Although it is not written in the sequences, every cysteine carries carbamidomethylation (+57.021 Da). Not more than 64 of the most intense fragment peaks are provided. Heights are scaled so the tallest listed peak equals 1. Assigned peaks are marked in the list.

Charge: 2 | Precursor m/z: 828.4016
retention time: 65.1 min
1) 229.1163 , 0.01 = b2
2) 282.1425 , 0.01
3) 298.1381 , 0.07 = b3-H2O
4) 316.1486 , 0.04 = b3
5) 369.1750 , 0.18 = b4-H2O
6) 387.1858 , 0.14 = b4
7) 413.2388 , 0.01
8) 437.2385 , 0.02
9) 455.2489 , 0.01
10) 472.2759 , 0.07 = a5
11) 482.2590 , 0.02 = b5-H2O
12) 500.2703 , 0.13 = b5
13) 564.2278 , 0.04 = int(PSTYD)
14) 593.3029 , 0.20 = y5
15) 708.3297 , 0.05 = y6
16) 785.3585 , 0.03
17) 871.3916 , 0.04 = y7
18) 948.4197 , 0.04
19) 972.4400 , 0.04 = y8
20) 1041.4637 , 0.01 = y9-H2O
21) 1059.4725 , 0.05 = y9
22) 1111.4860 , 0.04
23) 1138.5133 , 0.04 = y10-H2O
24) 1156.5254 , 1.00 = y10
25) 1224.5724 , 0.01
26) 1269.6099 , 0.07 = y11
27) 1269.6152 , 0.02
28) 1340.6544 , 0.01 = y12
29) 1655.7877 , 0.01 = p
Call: DLSALPSTYDPSAYR - very strong, 99%
Modified residues: none | Chemical formula: C73H110N18O26 | Precursor mass error: +2.9 ppm | Bonds covered: 9 of 14 | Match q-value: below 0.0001 | Precursor neutral mass: 1654.789 Da | Order not shown by the fragments: D1-L2, P11-R15
Probable co-eluting peptide: ASSGEIYYGYDGAFR/2 at m/z 828.37, with y7 785.3585, y8 948.4197, y9 1111.4860, y10 1224.5724

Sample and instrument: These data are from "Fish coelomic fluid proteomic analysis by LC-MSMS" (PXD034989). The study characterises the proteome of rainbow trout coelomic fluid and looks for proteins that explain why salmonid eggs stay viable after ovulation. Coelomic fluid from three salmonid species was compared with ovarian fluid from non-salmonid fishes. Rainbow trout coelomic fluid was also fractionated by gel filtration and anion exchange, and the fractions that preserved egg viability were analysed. Proteolytic enzyme: trypsin. Source instrument: timsTOF Pro.